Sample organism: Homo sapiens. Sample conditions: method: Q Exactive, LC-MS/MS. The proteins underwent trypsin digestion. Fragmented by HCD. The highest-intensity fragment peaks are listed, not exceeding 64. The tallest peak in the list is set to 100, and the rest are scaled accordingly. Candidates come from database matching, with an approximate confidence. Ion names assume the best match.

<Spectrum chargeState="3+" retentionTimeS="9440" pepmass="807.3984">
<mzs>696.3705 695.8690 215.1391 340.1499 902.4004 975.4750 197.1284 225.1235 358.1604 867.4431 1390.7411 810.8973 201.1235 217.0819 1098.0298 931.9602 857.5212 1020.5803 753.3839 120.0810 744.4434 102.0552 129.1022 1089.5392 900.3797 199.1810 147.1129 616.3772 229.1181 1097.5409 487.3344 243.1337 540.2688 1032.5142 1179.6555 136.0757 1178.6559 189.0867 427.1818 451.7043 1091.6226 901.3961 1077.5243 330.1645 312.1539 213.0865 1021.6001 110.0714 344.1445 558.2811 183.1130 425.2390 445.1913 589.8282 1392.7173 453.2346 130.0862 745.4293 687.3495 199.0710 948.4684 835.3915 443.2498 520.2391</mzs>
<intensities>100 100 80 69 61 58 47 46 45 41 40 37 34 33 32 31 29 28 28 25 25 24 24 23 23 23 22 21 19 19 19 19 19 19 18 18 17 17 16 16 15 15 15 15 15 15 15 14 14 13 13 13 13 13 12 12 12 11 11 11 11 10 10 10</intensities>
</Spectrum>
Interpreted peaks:
ion	m/z
a1	102.0552
y1-H2O	129.1022
y1-NH3	130.0862
immonium Y	136.0757
y1	147.1129
internal LS-H2O	183.1130
internal SE-CO	189.0867
internal SE-H2O	199.0710
internal LS	201.1235
internal DP	213.0865
a2	215.1391
internal SE	217.0819
b2-H2O	225.1235
internal LD	229.1181
b2	243.1337
a3	330.1645
b3-H2O	340.1499
internal LDD	344.1445
b3	358.1604
internal LSEL	443.2498
internal DLSE	445.1913
b4-H2O	453.2346
y4	487.3344
b5-H2O	540.2688
b5	558.2811
y10++	589.8282
y5	616.3772
y12-NH3++	687.3495
y12++	695.8690
y12++ 13C	696.3705
y6	744.4434
y13++	753.3839
y14++	810.8973
y7	857.5212
y15++	867.4431
y16++	931.9602
y17++	975.4750
y8	1020.5803
y19++	1089.5392
y9	1091.6226
y10	1178.6559
y10 13C	1179.6555
y12	1390.7411
Ranking:
- ELDLSELDDPDSAYLQEARLK [confident, 99%]
Elemental formula: C104H166N26O40
Mass error: -0.9 ppm
Matched intensity: 75%
Cleavages seen: 16 of 20